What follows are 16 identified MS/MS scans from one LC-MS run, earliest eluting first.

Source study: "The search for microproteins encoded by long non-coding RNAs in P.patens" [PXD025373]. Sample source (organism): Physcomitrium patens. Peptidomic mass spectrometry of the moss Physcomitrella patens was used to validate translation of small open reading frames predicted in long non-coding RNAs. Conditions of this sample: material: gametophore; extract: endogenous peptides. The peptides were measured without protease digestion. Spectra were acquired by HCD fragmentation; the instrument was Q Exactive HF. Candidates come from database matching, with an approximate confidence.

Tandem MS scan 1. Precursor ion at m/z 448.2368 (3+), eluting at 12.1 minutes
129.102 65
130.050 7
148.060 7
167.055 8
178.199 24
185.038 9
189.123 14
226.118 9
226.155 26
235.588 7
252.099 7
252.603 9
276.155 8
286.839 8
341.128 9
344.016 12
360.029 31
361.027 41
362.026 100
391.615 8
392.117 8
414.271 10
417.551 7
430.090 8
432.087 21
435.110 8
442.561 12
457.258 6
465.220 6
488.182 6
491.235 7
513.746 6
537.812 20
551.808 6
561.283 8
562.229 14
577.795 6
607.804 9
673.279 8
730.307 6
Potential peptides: {"KADDAGDKGAPKLG": "fairly confident"}
Modified residues: none
Taxon: Physcomitrium patens
Measured neutral mass: 1341.689 Da
Order not fixed by the main ion series: A2-D4, A5-D7, K8-A10, L13-G14
Assigned peaks: [(189.123, "y2"), (414.271, "y4"), (457.258, "y10(2+)"), (607.804, "y13(2+)"), (673.279, "b7"), (465.220, "b10(2+)"), (513.746, "b11(2+)"), (577.795, "b12(2+)"), (442.561, "parent-NH3(3+)")]

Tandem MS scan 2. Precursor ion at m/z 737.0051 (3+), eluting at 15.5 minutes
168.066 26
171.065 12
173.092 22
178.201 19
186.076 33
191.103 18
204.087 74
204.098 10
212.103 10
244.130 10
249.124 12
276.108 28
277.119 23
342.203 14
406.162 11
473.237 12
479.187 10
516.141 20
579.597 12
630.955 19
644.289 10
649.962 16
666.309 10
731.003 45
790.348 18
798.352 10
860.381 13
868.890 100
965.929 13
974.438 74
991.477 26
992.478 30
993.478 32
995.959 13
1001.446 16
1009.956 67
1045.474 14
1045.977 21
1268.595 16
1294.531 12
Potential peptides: {"FEEAETASKRSEEAGNPGGAAT": "fairly confident"}
Modified residues: none
Taxon: Physcomitrium patens
Measured neutral mass: 2207.993 Da
Order not fixed by the main ion series: F1-E2, A4-N16, P17-G19
Assigned peaks: [(191.103, "y2"), (473.237, "y6"), (277.119, "b2"), (406.162, "b3"), (868.890, "b16(2+)"), (974.438, "b19(2+)"), (1009.956, "b20(2+)"), (1045.474, "b21(2+)"), (173.092, "y2-H2O"), (244.130, "y3-H2O"), (860.381, "b16-NH3(2+)"), (965.929, "b19-NH3(2+)"), (1001.446, "b20-NH3(2+)"), (249.124, "a2"), (731.003, "parent-H2O(3+)"), (212.103, "NP internal"), (1045.977, "b21(2+) isotope")]

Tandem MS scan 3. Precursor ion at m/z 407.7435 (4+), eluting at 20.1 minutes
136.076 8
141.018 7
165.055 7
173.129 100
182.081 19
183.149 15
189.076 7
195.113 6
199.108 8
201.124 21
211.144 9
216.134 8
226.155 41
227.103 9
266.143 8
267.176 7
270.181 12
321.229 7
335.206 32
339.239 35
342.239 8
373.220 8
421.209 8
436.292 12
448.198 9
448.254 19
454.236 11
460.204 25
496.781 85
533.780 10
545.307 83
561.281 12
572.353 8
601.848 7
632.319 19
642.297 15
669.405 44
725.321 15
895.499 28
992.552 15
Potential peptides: {"TVPKIPPPEPAKPRT": "confident"}
Modified residues: none
Taxon: Physcomitrium patens
Measured neutral mass: 1626.945 Da
Order not fixed by the main ion series: T1-V2, P3-K4, P8-E9, A11-K12, P13-T15
Assigned peaks: [(373.220, "y3"), (572.353, "y5"), (669.405, "y6"), (335.206, "y6(2+)"), (895.499, "y8"), (448.254, "y8(2+)"), (992.552, "y9"), (496.781, "y9(2+)"), (545.307, "y10(2+)"), (601.848, "y11(2+)"), (201.124, "b2"), (270.181, "b5(2+)"), (173.129, "a2"), (183.149, "IP-CO internal"), (195.113, "PP internal"), (199.108, "PE-CO internal"), (211.144, "IP internal"), (226.155, "PK internal"), (227.103, "PE internal"), (339.239, "PKI internal"), (421.209, "PPPE internal"), (436.292, "PKIP internal")]

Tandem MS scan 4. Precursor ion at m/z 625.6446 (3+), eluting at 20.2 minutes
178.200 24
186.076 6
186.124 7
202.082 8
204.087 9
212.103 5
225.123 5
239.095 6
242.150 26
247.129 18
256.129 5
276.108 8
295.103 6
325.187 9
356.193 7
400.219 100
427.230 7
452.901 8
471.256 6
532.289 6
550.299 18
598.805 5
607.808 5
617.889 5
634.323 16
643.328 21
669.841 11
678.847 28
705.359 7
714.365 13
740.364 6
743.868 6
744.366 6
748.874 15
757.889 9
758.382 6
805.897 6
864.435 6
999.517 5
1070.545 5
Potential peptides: {"LQNAGSTAKQAGSAAASNVE": "confident"}
Modified residues: none
Taxon: Physcomitrium patens
Measured neutral mass: 1873.912 Da
Order not fixed by the main ion series: L1-Q2, G5-Q10, A11-S13, S17-N18
Assigned peaks: [(247.129, "y2"), (242.150, "b2"), (356.193, "b3"), (427.230, "b4"), (999.517, "b10"), (607.808, "b13(2+)"), (643.328, "b14(2+)"), (678.847, "b15(2+)"), (714.365, "b16(2+)"), (864.435, "b19(2+)"), (225.123, "b2-NH3"), (598.805, "b13-H2O(2+)"), (634.323, "b14-H2O(2+)"), (669.841, "b15-H2O(2+)"), (705.359, "b16-H2O(2+)"), (748.874, "b17-H2O(2+)"), (805.897, "b18-H2O(2+)"), (202.082, "SN internal")]

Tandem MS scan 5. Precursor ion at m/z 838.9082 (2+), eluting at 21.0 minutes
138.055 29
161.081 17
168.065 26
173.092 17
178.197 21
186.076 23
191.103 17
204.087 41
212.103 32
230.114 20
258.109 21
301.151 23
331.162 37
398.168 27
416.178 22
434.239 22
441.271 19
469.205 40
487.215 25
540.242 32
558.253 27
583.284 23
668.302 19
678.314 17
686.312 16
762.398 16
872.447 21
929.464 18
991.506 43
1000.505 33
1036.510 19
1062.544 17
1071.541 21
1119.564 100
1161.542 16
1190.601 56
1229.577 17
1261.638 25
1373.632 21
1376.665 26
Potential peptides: {"GTAADAAGATQDKASGLAT": "confident"}
Modified residues: none
Taxon: Physcomitrium patens
Measured neutral mass: 1675.802 Da
Order not fixed by the main ion series: G1-A3, T10-Q11, D12-A14, S15-G16, A18-T19
Assigned peaks: [(191.103, "y2"), (762.398, "y8"), (991.506, "y10"), (1062.544, "y11"), (1119.564, "y12"), (1190.601, "y13"), (1261.638, "y14"), (1376.665, "y15"), (230.114, "b3"), (301.151, "b4"), (416.178, "b5"), (487.215, "b6"), (558.253, "b7"), (686.312, "b9"), (1229.577, "b14"), (1373.632, "b16"), (173.092, "y2-H2O"), (872.447, "y9-H2O"), (212.103, "b3-H2O"), (398.168, "b5-H2O"), (469.205, "b6-H2O"), (540.242, "b7-H2O"), (668.302, "b9-H2O"), (678.314, "b16-H2O(2+)"), (258.109, "AAD internal")]

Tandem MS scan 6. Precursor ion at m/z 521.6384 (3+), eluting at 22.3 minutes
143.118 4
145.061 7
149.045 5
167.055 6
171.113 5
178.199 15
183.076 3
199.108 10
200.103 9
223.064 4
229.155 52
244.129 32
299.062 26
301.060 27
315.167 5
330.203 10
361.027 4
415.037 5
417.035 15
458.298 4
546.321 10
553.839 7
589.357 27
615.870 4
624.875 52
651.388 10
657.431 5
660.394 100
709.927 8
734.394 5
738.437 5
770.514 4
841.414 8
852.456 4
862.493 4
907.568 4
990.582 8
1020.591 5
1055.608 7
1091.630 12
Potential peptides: {"SGVAAAQAHLAKKTPL": "confident"}
Modified residues: none
Measured neutral mass: 1561.893 Da
Order not fixed by the main ion series: Q7-A8, A11-K12, P15-L16
Assigned peaks: [(229.155, "y2"), (330.203, "y3"), (458.298, "y4"), (657.431, "y6"), (770.514, "y7"), (907.568, "y8"), (553.839, "y10(2+)"), (589.357, "y11(2+)"), (624.875, "y12(2+)"), (660.394, "y13(2+)"), (709.927, "y14(2+)"), (738.437, "y15(2+)"), (145.061, "b2"), (244.129, "b3"), (315.167, "b4"), (615.870, "y12-H2O(2+)"), (651.388, "y13-H2O(2+)"), (143.118, "VA-CO internal"), (171.113, "VA internal"), (199.108, "TP internal"), (200.103, "AQ internal")]

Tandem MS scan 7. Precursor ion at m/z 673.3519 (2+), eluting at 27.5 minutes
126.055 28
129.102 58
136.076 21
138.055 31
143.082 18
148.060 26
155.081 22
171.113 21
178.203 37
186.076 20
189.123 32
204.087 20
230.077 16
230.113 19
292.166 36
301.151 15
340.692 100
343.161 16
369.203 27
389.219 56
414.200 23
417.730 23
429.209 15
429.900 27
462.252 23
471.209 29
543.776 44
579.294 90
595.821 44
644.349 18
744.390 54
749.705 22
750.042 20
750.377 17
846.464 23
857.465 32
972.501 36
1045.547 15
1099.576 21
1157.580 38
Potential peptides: {"AASAKDTVIDNAVA": "confident"}
Modified residues: none
Taxon: Physcomitrium patens
Measured neutral mass: 1344.689 Da
Order not fixed by the main ion series: K5-V8, V13-A14
Assigned peaks: [(189.123, "y2"), (1045.547, "y10"), (143.082, "b2"), (230.113, "b3"), (301.151, "b4"), (744.390, "b8"), (857.465, "b9"), (972.501, "b10"), (543.776, "b11(2+)"), (1157.580, "b12"), (579.294, "b12(2+)"), (171.113, "y2-H2O"), (343.161, "IDN internal"), (414.200, "IDNA internal")]

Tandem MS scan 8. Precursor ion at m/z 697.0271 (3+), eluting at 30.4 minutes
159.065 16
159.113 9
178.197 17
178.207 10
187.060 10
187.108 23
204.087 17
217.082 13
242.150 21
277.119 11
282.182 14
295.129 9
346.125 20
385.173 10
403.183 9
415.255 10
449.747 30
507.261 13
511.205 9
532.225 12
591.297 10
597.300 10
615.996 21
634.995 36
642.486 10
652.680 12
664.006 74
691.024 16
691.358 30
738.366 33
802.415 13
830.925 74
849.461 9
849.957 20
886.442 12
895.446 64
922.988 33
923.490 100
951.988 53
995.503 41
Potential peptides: {"VSLEGKGYLEDRRPAANVD": "fairly confident"}
Modified residues: none
Taxon: Physcomitrium patens
Measured neutral mass: 2088.059 Da
Order not fixed by the main ion series: G7-E10, R12-D19
Assigned peaks: [(449.747, "y8(2+)"), (507.261, "y9(2+)"), (738.366, "y13(2+)"), (802.415, "y14(2+)"), (830.925, "y15(2+)"), (895.446, "y16(2+)"), (597.300, "y16(3+)"), (951.988, "y17(2+)"), (634.995, "y17(3+)"), (995.503, "y18(2+)"), (664.006, "y18(3+)"), (187.108, "b2"), (886.442, "y16-H2O(2+)"), (282.182, "b3-H2O"), (159.113, "a2"), (691.024, "parent-H2O(3+)"), (691.358, "parent-NH3(3+)")]

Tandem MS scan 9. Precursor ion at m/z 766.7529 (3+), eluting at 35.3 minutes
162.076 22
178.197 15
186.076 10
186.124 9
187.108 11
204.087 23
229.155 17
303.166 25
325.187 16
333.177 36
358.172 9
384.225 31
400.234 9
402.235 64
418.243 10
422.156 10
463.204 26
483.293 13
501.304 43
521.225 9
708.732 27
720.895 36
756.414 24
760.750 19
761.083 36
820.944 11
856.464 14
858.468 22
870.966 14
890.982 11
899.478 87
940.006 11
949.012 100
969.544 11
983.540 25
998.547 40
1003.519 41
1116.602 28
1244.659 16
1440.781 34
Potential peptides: {"SSKVVGTQAPVQLGSLRAADGKE": "fairly confident"}
Modified residues: none
Measured neutral mass: 2297.237 Da
Order not fixed by the main ion series: T7-Q8, P10-V11, G14-D20, G21-E23
Assigned peaks: [(333.177, "y3"), (1003.519, "y10"), (1116.602, "y11"), (1244.659, "y12"), (1440.781, "y14"), (720.895, "y14(2+)"), (756.414, "y15(2+)"), (870.966, "y17(2+)"), (899.478, "y18(2+)"), (949.012, "y19(2+)"), (998.547, "y20(2+)"), (708.732, "y21(3+)"), (303.166, "b3"), (402.235, "b4"), (501.304, "b5"), (858.468, "b9"), (983.540, "b20(2+)"), (940.006, "y19-H2O(2+)"), (384.225, "b4-H2O"), (483.293, "b5-H2O"), (760.750, "parent-H2O(3+)"), (761.083, "parent-NH3(3+)"), (186.124, "GK internal"), (325.187, "PVQ internal"), (358.172, "GTQA internal")]

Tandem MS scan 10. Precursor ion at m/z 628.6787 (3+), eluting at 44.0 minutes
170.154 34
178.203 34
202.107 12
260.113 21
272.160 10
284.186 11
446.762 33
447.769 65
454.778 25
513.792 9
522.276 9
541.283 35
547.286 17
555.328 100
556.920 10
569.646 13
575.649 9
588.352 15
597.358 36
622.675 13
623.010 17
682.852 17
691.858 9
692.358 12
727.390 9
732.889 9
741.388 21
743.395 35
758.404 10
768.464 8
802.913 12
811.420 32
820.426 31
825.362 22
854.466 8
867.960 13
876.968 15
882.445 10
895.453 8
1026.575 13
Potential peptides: {"EGKSVEKPIYNHVTGLL": "fairly confident"}
Modified residues: none
Measured neutral mass: 1883.014 Da
Order not fixed by the main ion series: E1-K7, P8-H12, T14-G15
Assigned peaks: [(758.404, "b7"), (691.858, "b12(2+)"), (741.388, "b13(2+)"), (820.426, "b15(2+)"), (876.968, "b16(2+)"), (682.852, "b12-H2O(2+)"), (811.420, "b15-H2O(2+)"), (867.960, "b16-H2O(2+)"), (622.675, "parent-H2O(3+)"), (272.160, "TGL internal"), (623.010, "parent-H2O(3+) isotope"), (692.358, "b12(2+) isotope")]

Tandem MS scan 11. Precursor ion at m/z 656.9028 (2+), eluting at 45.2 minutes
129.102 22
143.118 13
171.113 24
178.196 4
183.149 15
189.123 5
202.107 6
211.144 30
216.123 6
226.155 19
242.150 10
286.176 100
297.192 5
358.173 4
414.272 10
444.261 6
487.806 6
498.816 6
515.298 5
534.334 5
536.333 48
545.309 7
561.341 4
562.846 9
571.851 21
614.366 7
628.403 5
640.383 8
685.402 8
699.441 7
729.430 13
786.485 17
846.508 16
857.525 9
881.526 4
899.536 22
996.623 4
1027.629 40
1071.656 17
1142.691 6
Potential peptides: {"AVAPKFATLKPLG": "confident"}
Modified residues: none
Taxon: Physcomitrium patens
Measured neutral mass: 1311.791 Da
Order not fixed by the main ion series: A1-V2, T8-L9, L12-G13
Assigned peaks: [(189.123, "y2"), (286.176, "y3"), (414.272, "y4"), (628.403, "y6"), (699.441, "y7"), (846.508, "y8"), (487.806, "y9(2+)"), (1071.656, "y10"), (536.333, "y10(2+)"), (1142.691, "y11"), (571.851, "y11(2+)"), (171.113, "b2"), (242.150, "b3"), (614.366, "b6"), (685.402, "b7"), (899.536, "b9"), (1027.629, "b10"), (562.846, "b11(2+)"), (881.526, "b9-H2O"), (143.118, "a2"), (183.149, "PL-CO internal"), (211.144, "PL internal"), (226.155, "PK internal"), (297.192, "APK internal"), (444.261, "APKF internal"), (545.309, "PKFAT internal")]

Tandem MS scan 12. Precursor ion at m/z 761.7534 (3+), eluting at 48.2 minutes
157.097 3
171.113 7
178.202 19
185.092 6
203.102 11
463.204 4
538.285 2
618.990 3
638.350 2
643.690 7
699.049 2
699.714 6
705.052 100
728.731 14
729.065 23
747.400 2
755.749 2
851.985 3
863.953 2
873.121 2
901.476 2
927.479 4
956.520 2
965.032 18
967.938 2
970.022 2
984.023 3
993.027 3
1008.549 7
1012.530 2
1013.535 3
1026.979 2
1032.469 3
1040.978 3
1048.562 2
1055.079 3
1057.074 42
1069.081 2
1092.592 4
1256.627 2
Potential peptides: {"VAPSPEVRQQLLERYEQIK": "fairly confident"}
Modified residues: none
Taxon: Physcomitrium patens
Measured neutral mass: 2282.238 Da
Order not fixed by the main ion series: P5-E6, V7-Q17
Assigned peaks: [(851.985, "y13(2+)"), (965.032, "y15(2+)"), (1008.549, "y16(2+)"), (1057.074, "y17(2+)"), (705.052, "y17(3+)"), (728.731, "y18(3+)"), (171.113, "b2"), (1012.530, "b17(2+)"), (1069.081, "b18(2+)"), (956.520, "y15-NH3(2+)"), (1048.562, "y17-NH3(2+)"), (538.285, "b10-NH3(2+)"), (755.749, "parent-H2O(3+)"), (729.065, "y18(3+) isotope")]

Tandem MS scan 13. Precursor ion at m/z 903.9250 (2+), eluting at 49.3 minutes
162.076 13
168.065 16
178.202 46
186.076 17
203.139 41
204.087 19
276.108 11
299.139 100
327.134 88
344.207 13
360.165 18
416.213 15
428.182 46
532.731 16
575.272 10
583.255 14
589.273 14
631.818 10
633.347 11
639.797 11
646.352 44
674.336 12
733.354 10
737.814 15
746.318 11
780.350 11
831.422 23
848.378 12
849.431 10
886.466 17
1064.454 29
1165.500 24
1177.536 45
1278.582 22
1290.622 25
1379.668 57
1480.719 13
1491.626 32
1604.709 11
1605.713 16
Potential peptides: {"YYTPDYQTKDTDILA": "fairly confident"}
Modified residues: none
Taxon: Physcomitrium patens
Measured neutral mass: 1805.835 Da
Order not fixed by the main ion series: P4-D12, L14-A15
Assigned peaks: [(203.139, "y2"), (1379.668, "y12"), (1480.719, "y13"), (327.134, "b2"), (428.182, "b3"), (1491.626, "b12"), (746.318, "b12(2+)"), (1604.709, "b13"), (299.139, "a2"), (733.354, "PDYQTK internal"), (1605.713, "b13 isotope")]

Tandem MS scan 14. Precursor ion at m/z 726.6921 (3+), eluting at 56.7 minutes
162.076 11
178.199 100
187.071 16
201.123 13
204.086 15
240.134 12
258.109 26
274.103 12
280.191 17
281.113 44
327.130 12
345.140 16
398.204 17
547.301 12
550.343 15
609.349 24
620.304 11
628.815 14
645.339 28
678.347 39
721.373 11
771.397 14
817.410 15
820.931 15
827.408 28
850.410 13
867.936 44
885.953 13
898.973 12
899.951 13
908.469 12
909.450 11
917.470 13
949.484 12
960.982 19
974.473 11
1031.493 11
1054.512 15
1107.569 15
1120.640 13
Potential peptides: {"AGESVTFVNNKGFPHNVVFD": "confident"}
Modified residues: none
Taxon: Physcomitrium patens
Measured neutral mass: 2177.054 Da
Order not fixed by the main ion series: A1-E3, F7-K11, P14-N16, F19-D20
Assigned peaks: [(281.113, "y2"), (827.408, "y7"), (974.473, "y8"), (1031.493, "y9"), (817.410, "y14(2+)"), (867.936, "y15(2+)"), (917.470, "y16(2+)"), (960.982, "y17(2+)"), (258.109, "b3"), (345.140, "b4"), (850.410, "b16(2+)"), (899.951, "b17(2+)"), (949.484, "b18(2+)"), (628.815, "y11-NH3(2+)"), (908.469, "y16-H2O(2+)"), (327.130, "b4-H2O"), (274.103, "GES internal"), (547.301, "PHNVV internal")]

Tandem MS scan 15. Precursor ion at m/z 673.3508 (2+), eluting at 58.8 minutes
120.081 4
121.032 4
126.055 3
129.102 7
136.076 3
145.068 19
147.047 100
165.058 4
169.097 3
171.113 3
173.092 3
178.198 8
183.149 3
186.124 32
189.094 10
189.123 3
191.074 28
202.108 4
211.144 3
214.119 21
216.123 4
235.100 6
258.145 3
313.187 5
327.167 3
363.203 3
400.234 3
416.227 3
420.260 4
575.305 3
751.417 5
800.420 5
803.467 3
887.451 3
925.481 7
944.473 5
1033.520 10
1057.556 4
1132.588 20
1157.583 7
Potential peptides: {"NVVDDAKSALSGLG": "fairly confident"}
Modified residues: none
Taxon: Physcomitrium patens
Measured neutral mass: 1344.687 Da
Order not fixed by the main ion series: N1-V2, A6-G12, L13-G14
Assigned peaks: [(189.123, "y2"), (803.467, "y9"), (1033.520, "y11"), (1132.588, "y12"), (214.119, "b2"), (313.187, "b3"), (1157.583, "b12"), (171.113, "y2-H2O"), (186.124, "a2"), (258.145, "LSG internal")]

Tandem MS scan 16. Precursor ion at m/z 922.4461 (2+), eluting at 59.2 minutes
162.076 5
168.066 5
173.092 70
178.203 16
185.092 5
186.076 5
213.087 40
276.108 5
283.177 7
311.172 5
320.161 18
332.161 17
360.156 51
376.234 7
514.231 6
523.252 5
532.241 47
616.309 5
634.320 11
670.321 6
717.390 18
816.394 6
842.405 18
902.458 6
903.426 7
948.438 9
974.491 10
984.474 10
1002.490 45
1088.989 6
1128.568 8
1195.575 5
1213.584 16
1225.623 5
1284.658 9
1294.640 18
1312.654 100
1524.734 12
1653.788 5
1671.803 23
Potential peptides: {"SPPGPPTPGDVPGGVPDFPG": "fairly confident"}
Modified residues: none
Taxon: Physcomitrium patens
Measured neutral mass: 1842.878 Da
Order not fixed by the main ion series: S1-P2, P3-T7, P8-D10, P12-G14, P16-D17, P19-G20
Assigned peaks: [(173.092, "y2"), (320.161, "y3"), (532.241, "y5"), (842.405, "y9"), (185.092, "b2"), (634.320, "b7"), (903.426, "b10"), (1002.490, "b11"), (1213.584, "b14"), (1312.654, "b15"), (1524.734, "b17"), (1671.803, "b18"), (514.231, "y5-H2O"), (670.321, "y7-H2O"), (616.309, "b7-H2O"), (984.474, "b11-H2O"), (1195.575, "b14-H2O"), (1294.640, "b15-H2O"), (1653.788, "b18-H2O"), (974.491, "a11"), (1284.658, "a15"), (213.087, "PD internal"), (311.172, "VPGG internal"), (360.156, "PDF internal"), (523.252, "PGDVPG internal")]